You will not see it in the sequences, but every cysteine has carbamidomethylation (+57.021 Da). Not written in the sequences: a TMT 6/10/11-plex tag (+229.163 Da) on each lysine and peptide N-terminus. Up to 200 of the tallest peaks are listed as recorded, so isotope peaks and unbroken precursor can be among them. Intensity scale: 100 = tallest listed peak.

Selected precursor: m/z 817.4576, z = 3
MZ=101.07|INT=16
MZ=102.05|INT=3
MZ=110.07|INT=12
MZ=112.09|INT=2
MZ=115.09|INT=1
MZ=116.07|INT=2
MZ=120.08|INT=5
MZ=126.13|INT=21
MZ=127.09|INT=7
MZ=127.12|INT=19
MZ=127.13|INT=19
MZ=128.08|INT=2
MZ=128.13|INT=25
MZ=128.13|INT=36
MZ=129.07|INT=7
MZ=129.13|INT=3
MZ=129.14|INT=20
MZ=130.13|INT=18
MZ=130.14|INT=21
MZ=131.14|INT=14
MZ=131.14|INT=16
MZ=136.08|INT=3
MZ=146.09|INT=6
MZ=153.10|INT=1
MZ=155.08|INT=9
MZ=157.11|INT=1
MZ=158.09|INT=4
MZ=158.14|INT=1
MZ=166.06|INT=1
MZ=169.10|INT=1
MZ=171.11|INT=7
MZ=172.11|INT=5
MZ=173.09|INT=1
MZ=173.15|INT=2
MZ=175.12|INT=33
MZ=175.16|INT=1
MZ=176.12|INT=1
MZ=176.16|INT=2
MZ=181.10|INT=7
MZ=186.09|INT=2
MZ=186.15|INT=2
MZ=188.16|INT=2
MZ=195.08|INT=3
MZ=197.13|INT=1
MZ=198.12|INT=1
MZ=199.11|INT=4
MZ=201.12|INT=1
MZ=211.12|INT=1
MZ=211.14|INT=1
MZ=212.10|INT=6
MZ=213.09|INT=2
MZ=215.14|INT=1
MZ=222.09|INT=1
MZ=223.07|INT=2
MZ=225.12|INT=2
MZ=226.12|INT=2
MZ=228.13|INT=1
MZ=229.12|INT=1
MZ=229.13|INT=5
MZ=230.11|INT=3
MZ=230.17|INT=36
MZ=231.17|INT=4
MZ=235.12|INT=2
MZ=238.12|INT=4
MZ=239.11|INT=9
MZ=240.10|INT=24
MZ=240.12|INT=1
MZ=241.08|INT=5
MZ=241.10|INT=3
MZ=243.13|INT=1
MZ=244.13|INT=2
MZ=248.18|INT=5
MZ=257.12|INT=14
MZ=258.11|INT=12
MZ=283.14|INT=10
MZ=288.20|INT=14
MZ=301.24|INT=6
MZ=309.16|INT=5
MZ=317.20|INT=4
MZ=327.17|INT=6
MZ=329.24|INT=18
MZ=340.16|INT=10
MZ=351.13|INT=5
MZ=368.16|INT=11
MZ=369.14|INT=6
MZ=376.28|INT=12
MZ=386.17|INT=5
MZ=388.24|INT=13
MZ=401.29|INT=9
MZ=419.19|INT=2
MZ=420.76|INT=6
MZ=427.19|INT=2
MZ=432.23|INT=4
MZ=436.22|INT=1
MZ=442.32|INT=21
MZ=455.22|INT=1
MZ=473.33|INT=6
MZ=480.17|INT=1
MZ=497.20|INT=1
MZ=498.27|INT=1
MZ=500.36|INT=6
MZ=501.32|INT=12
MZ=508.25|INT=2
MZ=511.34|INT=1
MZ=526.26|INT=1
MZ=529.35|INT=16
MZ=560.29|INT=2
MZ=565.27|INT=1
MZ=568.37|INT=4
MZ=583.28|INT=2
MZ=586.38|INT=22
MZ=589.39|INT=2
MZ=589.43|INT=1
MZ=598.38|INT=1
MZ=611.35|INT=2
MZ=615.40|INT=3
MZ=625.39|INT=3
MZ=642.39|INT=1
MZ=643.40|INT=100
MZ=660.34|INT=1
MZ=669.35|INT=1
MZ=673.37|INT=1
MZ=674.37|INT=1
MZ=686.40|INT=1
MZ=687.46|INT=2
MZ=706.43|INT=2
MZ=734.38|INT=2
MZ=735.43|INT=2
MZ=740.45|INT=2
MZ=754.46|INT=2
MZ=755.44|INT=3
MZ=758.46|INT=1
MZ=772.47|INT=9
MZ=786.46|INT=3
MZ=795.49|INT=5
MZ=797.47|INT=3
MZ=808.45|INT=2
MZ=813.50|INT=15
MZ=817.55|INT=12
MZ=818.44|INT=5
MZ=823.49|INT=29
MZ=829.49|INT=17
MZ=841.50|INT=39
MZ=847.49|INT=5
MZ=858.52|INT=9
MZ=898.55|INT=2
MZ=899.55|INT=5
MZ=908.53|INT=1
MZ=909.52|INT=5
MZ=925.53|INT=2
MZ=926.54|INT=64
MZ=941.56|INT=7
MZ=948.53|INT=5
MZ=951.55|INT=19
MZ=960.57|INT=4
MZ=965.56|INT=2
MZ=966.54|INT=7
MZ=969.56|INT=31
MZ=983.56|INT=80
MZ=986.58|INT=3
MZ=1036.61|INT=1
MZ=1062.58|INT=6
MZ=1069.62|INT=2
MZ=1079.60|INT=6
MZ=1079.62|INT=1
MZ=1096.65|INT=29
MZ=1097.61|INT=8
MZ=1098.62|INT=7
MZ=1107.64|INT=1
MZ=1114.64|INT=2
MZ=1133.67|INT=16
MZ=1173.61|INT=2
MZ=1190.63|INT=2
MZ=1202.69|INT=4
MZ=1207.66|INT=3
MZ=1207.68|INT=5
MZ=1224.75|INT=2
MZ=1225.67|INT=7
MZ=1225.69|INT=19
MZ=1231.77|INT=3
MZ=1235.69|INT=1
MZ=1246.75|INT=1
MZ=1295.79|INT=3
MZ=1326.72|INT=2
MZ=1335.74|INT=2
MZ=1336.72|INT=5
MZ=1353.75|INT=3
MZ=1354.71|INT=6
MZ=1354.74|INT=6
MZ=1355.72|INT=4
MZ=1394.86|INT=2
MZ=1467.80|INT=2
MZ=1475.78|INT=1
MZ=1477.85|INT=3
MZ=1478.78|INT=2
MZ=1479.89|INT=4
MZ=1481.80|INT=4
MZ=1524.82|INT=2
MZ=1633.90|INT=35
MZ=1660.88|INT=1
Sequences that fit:
  VLSGGPTQQQELGPGQGSVLLR (99%)
Formula: C103[13C]4H181N30[15N]O34
Mass error: +0.7 ppm
Matched intensity: 76%
Bond coverage: 19 of 21
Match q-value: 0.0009
Protein: Collagen alpha-1(VII) chain (COL7A1, Q02388)
Residues whose order the peaks leave open: Q16-S18
Fragment assignments: 175.12 -> y1, 288.20 -> y2, 401.29 -> y3, 500.36 -> y4, 772.47 -> y7, 829.49 -> y8, 926.54 -> y9, 983.56 -> y10, 1096.65 -> y11, 1225.69 -> y12, 1353.75 -> y13, 1481.80 -> y14, 329.24 -> b1, 442.32 -> b2, 529.35 -> b3, 586.38 -> b4, 643.40 -> b5, 740.45 -> b6, 841.50 -> b7, 969.56 -> b8, 1097.61 -> b9, 1225.67 -> b10, 1354.71 -> b11, 1467.80 -> b12, 1524.82 -> b13, 157.11 -> y1-18, 158.09 -> y1-17, 754.46 -> y7-18, 755.44 -> y7-17, 908.53 -> y9-18, 909.52 -> y9-17, 965.56 -> y10-18, 966.54 -> y10-17, 1079.62 -> y11-17, 1207.68 -> y12-18, 1335.74 -> y13-18, 511.34 -> b3-18, 568.37 -> b4-18, 625.39 -> b5-18, 823.49 -> b7-18, 951.55 -> b8-18, 1079.60 -> b9-18, 1207.66 -> b10-18, 1660.88 -> b15-18, 301.24 -> a1, 615.40 -> a5, 813.50 -> a7, 941.56 -> a8, 1069.62 -> a9, 1326.72 -> a11, 127.09 -> internal-GP-28, 155.08 -> internal-GP, 171.11 -> internal-LG, 181.10 -> internal-PT-18, 186.09 -> internal-GQ, 199.11 -> internal-PT, 201.12 -> internal-LS, 212.10 -> internal-GGP, 215.14 -> internal-EL-28, 225.12 -> internal-EL-18, 226.12 -> internal-GSV-18, 229.13 -> internal-QQ-28, 230.11 -> internal-TQ, 240.10 -> internal-QE-18, 243.13 -> internal-EL, 244.13 -> internal-GSV, 257.12 -> internal-QQ, 258.11 -> internal-QE, 283.14 -> internal-PGQ, 309.16 -> internal-PTQ-18, 327.17 -> internal-PTQ, 340.16 -> internal-GPGQ, 368.16 -> internal-QQE-18, 386.17 -> internal-QQE, 427.19 -> internal-PGQGS, 455.22 -> internal-PTQQ, 526.26 -> internal-PGQGSV, 583.28 -> internal-PTQQQ, 101.07 -> imm. Q, 102.05 -> imm. E, 112.09 -> imm. R-17, 230.17 -> whole tag, 126.13 -> tag reporter, 127.12 -> tag reporter, 127.13 -> tag reporter, 128.13 -> tag reporter, 128.13 -> tag reporter, 129.13 -> tag reporter, 129.14 -> tag reporter, 130.13 -> tag reporter, 130.14 -> tag reporter, 131.14 -> tag reporter, 131.14 -> tag reporter, 176.12 -> y1 M+1, 231.17 -> whole tag M+1, 241.10 -> internal-QE-18 M+1, 1098.62 -> b9 M+1, 1355.72 -> b11 M+1

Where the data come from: This one is from Homo sapiens. Experimental condition: material: esophageal biopsy; multiplexed: Barrett's esophagus, paired adjacent normal and non-Barrett's control biopsies. Proteins were digested with trypsin. Acquisition instrument: Q Exactive HF-X. Where isotope peaks gave a fragment's charge, it was converted to its singly charged m/z.